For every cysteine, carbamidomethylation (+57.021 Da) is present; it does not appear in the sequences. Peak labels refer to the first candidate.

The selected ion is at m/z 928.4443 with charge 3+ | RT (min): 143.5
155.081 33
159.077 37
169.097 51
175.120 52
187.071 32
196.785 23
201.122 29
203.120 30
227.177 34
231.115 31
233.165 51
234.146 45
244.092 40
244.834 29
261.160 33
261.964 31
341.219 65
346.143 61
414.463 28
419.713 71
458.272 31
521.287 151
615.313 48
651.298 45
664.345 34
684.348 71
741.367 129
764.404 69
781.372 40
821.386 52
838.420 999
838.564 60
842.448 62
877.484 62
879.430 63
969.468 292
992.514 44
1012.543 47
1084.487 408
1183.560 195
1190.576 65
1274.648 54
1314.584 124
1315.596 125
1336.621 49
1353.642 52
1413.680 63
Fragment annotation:
155.081,internal-PG
175.120,y1
203.120,internal-VM-28
227.177,b2
231.115,internal-VM
244.092,internal-DQ
341.219,b3
346.143,internal-MVD
419.713,y8^2+
521.287,y5
684.348,y6
741.367,y7
764.404,b6
821.386,y8-17
838.420,y8
877.484,b7
969.468,y9
992.514,b8
1084.487,y10
1183.560,y11
1190.576,b10-17
1314.584,y12
1315.596,y12 isotope
1353.642,b11-17
1413.680,y13
Best match: LLNFFELDQSYVMVDMPGYGFAAR
Posterior probability: 99%
Next best: n/a
Calculated mass: 2782.3135 Da
From protein: Probable GTP-binding protein EngB (engB, Q6MPP2)
Position in protein: 68-91
Taxon: Bdellovibrio bacteriovorus
Residues whose order the peaks leave open: F4-E6, Q9-Y11, G20-A23

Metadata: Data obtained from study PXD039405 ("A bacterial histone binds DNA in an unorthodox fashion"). Sample conditions: organism: Bdellovibrio bacteriovorus; material: cells; extract: whole cell extract; method: Q Exactive, HCD, 120 min gradient. The peptides result from digestion with trypsin. Fragmentation by HCD.